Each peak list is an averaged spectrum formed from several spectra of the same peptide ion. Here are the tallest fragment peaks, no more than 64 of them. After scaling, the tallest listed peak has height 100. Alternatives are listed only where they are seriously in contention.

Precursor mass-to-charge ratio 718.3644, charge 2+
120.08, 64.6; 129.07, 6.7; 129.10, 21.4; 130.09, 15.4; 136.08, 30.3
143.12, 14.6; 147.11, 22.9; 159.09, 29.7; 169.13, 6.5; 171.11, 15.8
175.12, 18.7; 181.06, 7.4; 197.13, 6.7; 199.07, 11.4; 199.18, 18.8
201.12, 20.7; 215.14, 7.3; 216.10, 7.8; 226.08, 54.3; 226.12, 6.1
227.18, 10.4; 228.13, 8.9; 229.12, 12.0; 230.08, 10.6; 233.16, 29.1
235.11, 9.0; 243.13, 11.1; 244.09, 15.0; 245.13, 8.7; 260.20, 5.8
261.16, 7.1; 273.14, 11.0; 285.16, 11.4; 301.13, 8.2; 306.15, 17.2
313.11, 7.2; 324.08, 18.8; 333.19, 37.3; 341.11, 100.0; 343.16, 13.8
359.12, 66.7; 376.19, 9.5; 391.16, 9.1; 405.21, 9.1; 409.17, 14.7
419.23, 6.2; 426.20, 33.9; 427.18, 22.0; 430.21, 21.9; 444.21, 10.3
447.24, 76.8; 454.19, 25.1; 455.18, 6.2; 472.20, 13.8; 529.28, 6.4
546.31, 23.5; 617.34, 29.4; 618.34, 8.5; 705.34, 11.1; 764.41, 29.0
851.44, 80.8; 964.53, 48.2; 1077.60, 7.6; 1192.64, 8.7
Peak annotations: y1 +K at 147.11; y2 +W at 333.19; y3 +N at 447.24; y4 +V at 546.31; y5 +A at 617.34; y6 +F at 764.41; y7 +S at 851.44; y8 +L at 964.53; y9 +L at 1077.60; y10 +D at 1192.64; b2 +EN at 244.09; b3 +D at 359.12; b4 +L at 472.20; y1-H2O at 129.10; y1-NH3 at 130.09; y3-NH3 at 430.21; y4-NH3 at 529.28; b2-H2O at 226.08; b3-H2O at 341.11; b4-H2O at 454.19; b4-NH3 at 455.18; a2 at 216.10; a4 at 444.21; int AV-CO at 143.12; int AV at 171.11; int LL-CO at 199.18; int LS at 201.12; int LL at 227.18; int DL at 229.12; int ND at 230.08; int SF at 235.11; int NW-CO at 273.14; int AVN at 285.16; int NW at 301.13; int SFA at 306.15; int NDL at 343.16; int SFAV at 405.21; int LSFA at 419.23; immonium F at 120.08; immonium W at 159.09; y5 isotope at 618.34
Candidate: ENDLLSFAVNWK
Est. probability: 99%
Competing matches: none close
Mods: none | Elemental formula: C66H98N16O20 | Backbone bonds with an ion: 10 of 11 | Residues the ladder does not order: E1-N2

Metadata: Derived from Escherichia coli. Fragmentation mode: HCD.